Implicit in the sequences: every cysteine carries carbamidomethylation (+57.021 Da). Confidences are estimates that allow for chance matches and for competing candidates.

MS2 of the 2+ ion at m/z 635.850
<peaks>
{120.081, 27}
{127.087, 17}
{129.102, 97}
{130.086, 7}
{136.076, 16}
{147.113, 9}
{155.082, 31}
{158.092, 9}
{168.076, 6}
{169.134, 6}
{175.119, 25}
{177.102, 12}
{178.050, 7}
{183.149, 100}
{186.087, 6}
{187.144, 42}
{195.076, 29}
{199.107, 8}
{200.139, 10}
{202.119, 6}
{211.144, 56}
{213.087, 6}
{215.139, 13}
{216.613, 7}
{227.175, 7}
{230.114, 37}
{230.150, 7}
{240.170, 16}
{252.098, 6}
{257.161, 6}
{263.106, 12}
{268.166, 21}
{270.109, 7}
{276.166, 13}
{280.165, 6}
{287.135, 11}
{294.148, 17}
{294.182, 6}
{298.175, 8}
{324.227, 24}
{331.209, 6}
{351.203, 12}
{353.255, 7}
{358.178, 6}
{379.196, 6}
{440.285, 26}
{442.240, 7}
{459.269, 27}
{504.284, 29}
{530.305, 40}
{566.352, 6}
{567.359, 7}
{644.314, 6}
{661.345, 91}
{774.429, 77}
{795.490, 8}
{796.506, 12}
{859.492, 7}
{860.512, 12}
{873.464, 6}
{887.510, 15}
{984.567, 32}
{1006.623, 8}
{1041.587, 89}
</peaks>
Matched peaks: {"y1-NH3": 158.092, "y1": 175.119, "internal GAG": 186.087, "a2": 202.119, "b2-NH3": 213.087, "b2": 230.114, "y2-NH3": 257.161, "internal GPI": 268.166, "b3-NH3": 270.109, "b3": 287.135, "internal PII": 324.227, "y3": 331.209, "y5-NH3": 442.240, "y5": 459.269, "y6": 530.305, "y7-NH3": 644.314, "y7": 661.345, "y8": 774.429, "y9": 887.510, "y10": 984.567, "y11": 1041.587}
Top hit: TQGPIIMAGAGVR [confident]
Modifications: none | Chemical formula: C54H95N17O16S | Monoisotopic mass: 1269.6863 Da | Share of listed intensity explained: 42% | Cleavages seen: 9 of 12 | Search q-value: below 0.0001 | Protein: PF03932 family protein CutC (cutC, B4ETN7) | Precursor neutral mass: 1269.685 Da | Order taken from the database: T1-Q2, G9-A10, G11-V12

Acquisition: Organisms in this study: Candida albicans and Proteus mirabilis HI4320. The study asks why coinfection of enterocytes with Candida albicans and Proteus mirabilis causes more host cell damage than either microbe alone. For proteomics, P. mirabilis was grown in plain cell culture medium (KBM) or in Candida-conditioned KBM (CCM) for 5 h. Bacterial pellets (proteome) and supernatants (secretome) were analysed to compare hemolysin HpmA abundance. The sample: strain: HI4320; medium: KBM cell culture medium; treatment: none (unconditioned medium); time: 5 h. Proteolytic enzyme: trypsin. Acquisition instrument: Q Exactive HF.